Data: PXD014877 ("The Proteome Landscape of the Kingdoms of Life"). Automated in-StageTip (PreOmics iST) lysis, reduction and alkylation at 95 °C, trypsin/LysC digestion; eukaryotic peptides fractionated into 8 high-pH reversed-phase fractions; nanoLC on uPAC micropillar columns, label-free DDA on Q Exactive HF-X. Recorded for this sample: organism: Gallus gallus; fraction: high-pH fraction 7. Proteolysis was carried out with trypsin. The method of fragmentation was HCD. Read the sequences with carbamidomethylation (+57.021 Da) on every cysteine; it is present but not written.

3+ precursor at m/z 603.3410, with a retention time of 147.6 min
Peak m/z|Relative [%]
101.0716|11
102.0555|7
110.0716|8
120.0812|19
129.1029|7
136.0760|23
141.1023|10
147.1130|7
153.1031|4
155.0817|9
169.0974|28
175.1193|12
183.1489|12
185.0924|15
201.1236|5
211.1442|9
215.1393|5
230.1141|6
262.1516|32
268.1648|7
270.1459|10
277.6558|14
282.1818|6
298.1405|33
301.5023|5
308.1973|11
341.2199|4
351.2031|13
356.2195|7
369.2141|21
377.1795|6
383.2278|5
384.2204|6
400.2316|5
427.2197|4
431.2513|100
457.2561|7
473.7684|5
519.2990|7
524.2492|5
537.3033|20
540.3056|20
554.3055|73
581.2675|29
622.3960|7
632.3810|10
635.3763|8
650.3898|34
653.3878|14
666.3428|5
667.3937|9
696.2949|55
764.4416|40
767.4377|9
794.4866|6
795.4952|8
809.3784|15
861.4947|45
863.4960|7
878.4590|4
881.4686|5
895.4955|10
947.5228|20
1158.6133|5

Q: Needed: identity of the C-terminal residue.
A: Arginine (R).

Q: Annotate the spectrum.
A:
175.12 → y1 +R
400.23 → y4 +PGA
457.26 → y5 +G
554.31 → y6 +P
277.66 → y6 2+
667.39 → y7 +L
764.44 → y8 +P
861.49 → y9 +P
431.25 → y9 2+
155.08 → b2 +PG
268.16 → b3 +L
369.21 → b4 +T
537.30 → b6 +PA
650.39 → b7 +I
947.52 → b10 +PAE
351.20 → b4-H2O
519.30 → b6-H2O
632.38 → b7-H2O
341.22 → a4
622.40 → a7
141.10 → int PA-CO
169.10 → int PA
183.15 → int IP-CO
211.14 → int IP
215.14 → int LT
270.15 → int TPA
282.18 → int PAI
298.14 → int PAE
308.20 → int PPL
383.23 → int LTPA
102.06 → imm. E

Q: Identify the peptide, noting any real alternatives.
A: PGLTPAIPAEPPLPGPGAR
Estimated confidence: 0.99

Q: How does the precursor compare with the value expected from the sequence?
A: The mass error is +1.1 ppm, as the calculated m/z is 603.3403.

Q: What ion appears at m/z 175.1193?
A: The peak at m/z 175.1193 is y1: the last residue (R), charge 1+.

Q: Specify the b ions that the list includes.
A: b2, b3, b4, b6, b7 and b10.